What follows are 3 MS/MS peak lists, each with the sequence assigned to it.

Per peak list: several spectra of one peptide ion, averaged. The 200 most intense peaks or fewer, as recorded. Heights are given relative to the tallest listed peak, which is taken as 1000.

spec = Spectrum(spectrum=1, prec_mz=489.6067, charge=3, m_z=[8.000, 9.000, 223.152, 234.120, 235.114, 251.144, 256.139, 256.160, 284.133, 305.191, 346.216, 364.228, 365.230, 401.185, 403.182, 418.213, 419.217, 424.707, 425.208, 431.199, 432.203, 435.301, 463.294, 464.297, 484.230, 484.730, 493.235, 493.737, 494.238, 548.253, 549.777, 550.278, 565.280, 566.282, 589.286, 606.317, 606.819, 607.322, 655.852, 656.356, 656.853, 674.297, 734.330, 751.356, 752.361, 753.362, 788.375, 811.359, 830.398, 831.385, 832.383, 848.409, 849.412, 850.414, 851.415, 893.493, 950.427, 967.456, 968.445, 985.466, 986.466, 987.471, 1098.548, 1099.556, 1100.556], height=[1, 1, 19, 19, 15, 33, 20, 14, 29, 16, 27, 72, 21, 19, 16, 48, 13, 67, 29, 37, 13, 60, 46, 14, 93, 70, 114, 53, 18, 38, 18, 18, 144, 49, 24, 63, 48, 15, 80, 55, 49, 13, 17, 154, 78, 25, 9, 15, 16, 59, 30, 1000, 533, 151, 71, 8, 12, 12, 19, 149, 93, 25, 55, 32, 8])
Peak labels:
848.41  y6
849.41  y6 isotope
751.36  y5
850.41  y6 2nd isotope
985.47  y7
565.28  y4
493.24  y7^2
986.47  y7 isotope
655.85  y10^2
752.36  y5 isotope
364.23  LIH internal
851.42  y6 3rd isotope
424.71  y6^2
606.32  y9^2
831.39  y6-NH3
1098.55  y8
656.36  y10^2 isotope
493.74  y7^2 isotope
656.85  y10^2 2nd isotope
566.28  y4 isotope
418.21  y3
606.82  y9^2 isotope
463.29  VLIH internal
548.25  y4-NH3
431.20  PWF internal
251.14  IH internal
1099.56  y8 isotope
832.38  y6-NH3 isotope
284.13  PW internal
425.21  y6^2 isotope
987.47  y7 2nd isotope
753.36  y5 2nd isotope
365.23  LIH internal isotope
256.14  PW-CO internal
223.15  IH-CO internal
401.19  y3-NH3
968.45  y7-NH3
494.24  y7^2 2nd isotope
549.78  y8^2
550.28  y8^2 isotope
734.33  y5-NH3
235.11  HP internal
607.32  y9^2 2nd isotope
464.30  VLIH internal isotope
256.16  b3
432.20  PWF internal isotope
419.22  y3 isotope
674.30  PWFWG internal
1100.56  y8 2nd isotope
Peptide matches:
#1 GVVLIHPWFWGR (confidence 0.99)
Modifications: none | Bond coverage: 8 of 11

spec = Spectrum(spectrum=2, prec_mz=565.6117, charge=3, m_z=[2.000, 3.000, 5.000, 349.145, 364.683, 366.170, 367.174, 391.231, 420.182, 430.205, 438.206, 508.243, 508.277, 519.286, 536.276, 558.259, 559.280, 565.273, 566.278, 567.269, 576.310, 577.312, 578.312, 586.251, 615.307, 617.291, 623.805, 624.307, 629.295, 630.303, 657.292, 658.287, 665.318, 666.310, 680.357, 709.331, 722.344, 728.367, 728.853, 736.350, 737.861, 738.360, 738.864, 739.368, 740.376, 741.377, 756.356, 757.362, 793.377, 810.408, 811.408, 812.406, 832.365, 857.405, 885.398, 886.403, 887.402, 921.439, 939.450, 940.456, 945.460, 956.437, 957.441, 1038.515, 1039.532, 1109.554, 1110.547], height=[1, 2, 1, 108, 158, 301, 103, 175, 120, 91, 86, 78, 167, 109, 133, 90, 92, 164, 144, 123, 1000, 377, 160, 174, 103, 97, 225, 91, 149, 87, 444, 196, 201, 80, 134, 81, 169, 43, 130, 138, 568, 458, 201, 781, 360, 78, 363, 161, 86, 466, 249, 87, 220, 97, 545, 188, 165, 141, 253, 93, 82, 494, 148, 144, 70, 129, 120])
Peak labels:
576.31  y5
739.37  y6
737.86  y13^2
885.40  b8
956.44  b9
810.41  y7
738.36  y13^2 isotope
657.29  b6
577.31  y5 isotope
756.36  b7
740.38  y6 isotope
366.17  DLH internal
939.45  y8
811.41  y7 isotope
623.81  y11^2
738.86  y13^2 2nd isotope
658.29  b6 isotope
886.40  b8 isotope
391.23  y3
586.25  b5
722.34  y6-NH3
887.40  b8 2nd isotope
757.36  b7 isotope
578.31  y5 2nd isotope
629.30  a6
957.44  b9 isotope
1038.52  y9
921.44  y8-H2O
680.36  y12^2
728.85  y13-H2O^2
1109.55  y10
1110.55  y10 isotope
420.18  AYGQ internal
519.29  y4
349.15  YGQ internal
367.17  DLH internal isotope
857.41  a8
940.46  y8 isotope
559.28  y5-NH3
624.31  y11^2 isotope
430.21  GQML internal
558.26  a5
812.41  y7 2nd isotope
630.30  a6 isotope
793.38  y7-NH3
741.38  y6 2nd isotope
1039.53  y9 isotope
728.37  a7
Peptide matches:
#1 GYDLHAVEAYGQMLK (confidence 0.99)
Modifications: none | Bond coverage: 11 of 14

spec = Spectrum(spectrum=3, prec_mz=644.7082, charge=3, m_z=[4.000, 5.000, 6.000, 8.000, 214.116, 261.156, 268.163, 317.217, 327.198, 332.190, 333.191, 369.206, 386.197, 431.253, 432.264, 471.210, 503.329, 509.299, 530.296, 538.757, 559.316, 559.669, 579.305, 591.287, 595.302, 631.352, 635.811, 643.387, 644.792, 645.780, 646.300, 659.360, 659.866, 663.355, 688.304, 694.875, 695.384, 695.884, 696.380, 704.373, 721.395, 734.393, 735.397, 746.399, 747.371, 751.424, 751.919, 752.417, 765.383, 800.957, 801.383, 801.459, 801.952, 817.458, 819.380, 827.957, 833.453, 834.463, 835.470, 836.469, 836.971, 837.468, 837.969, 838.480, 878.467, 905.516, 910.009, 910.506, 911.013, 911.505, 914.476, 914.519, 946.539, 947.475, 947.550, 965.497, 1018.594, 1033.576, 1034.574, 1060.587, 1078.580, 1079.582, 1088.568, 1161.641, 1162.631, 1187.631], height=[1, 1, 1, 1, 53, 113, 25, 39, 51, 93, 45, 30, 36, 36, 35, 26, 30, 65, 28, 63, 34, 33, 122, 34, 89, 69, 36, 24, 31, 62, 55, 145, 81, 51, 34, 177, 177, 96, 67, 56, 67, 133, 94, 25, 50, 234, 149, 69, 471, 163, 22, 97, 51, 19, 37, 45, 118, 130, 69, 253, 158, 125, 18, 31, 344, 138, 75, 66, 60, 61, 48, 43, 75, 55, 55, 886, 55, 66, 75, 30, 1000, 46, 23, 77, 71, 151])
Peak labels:
836.47  y16^2
751.42  y14^2
695.38  y13^2 isotope
694.88  y13^2
800.96  y15^2
836.97  y16^2 isotope
751.92  y14^2 isotope
659.36  y12^2
734.39  y6
837.47  y16^2 2nd isotope
833.45  y7
261.16  b2
801.46  y15^2 isotope
695.88  y13^2 2nd isotope
735.40  y6 isotope
332.19  b3
659.87  y12^2 isotope
1161.64  y10
1034.57  y9 isotope
946.54  y8
910.01  y17^2
1162.63  y10 isotope
752.42  y14^2 2nd isotope
696.38  y13^2 3rd isotope
910.51  y17^2 isotope
1033.58  y9
911.51  y17^2 3rd isotope
911.01  y17^2 2nd isotope
947.55  y8 isotope
663.36  y5
801.95  y15^2 2nd isotope
333.19  b3 isotope
827.96  y16-NH3^2
431.25  b4
503.33  y4
837.97  y16^2 3rd isotope
Peptide matches:
#1 IFAVLAGVQSLVAC(cam)SLRK (confidence 0.99)
Modifications: carbamidomethylation on C14 | Bond coverage: 13 of 17

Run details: The origin of the sample is Zea mays. The spectra were recorded with CID fragmentation.